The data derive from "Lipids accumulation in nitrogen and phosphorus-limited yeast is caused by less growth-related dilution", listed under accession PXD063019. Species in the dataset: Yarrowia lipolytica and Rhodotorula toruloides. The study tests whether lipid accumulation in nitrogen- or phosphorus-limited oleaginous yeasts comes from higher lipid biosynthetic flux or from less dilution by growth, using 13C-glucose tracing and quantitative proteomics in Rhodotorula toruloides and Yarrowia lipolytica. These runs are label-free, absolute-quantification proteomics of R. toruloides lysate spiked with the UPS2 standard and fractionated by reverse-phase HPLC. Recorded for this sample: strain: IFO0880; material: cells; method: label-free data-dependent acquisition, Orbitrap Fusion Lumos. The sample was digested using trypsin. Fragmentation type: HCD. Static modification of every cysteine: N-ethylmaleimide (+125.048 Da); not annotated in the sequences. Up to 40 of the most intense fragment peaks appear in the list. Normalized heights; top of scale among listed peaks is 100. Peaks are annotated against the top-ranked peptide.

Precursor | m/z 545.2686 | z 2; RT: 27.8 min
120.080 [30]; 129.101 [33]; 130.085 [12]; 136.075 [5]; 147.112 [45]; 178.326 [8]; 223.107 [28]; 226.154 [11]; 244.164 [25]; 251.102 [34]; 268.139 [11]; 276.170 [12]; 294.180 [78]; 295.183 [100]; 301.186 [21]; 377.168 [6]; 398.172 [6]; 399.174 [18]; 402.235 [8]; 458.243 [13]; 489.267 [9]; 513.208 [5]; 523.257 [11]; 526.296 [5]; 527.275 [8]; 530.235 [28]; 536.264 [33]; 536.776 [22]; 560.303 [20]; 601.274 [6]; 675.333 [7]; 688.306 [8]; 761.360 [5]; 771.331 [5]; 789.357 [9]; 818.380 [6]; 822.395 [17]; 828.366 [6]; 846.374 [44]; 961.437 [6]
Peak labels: 147.11 -> y1, 846.37 -> b8, 536.26 -> prec-H2O++, 129.10 -> y1-H2O, 120.08 -> F immonium, 530.24 -> b4, 244.16 -> y2, 301.19 -> y3, 560.30 -> y6, 822.40 -> y8, 130.09 -> y1-NH3, 268.14 -> b2, 226.15 -> y2-H2O, 789.36 -> b7, 489.27 -> y5, 402.24 -> y4, 688.31 -> b6, 675.33 -> y7, 601.27 -> b5, 828.37 -> b8-H2O, 818.38 -> a8, 513.21 -> b4-NH3, 771.33 -> b7-H2O, 761.36 -> a7
Top candidate: (pyro)-QRFDASTGPK 99%
Modified residues: cyclisation to pyroglutamate on the N-terminus
Chemical formula: C47H72N14O16
Calculated mass: 1088.5251 Da
Mass error: -2.2 ppm
Bonds covered: 8 of 9
Protein: BY PROTMAP: gi|472582990|gb|EMS20652.1| nuclear polyadenylated RNA-binding protein Nab2 [Rhodosporidium toruloides NP11] gi|647396675|emb|CDR39114.1| RHTO0S04e01596g1_1 [Rhodosporidium toruloides] (FGENESH: predicted gene_9.295, A0A0K3CJE7)
Protein positions: 154-163
Residues the ladder does not order: Q1-R2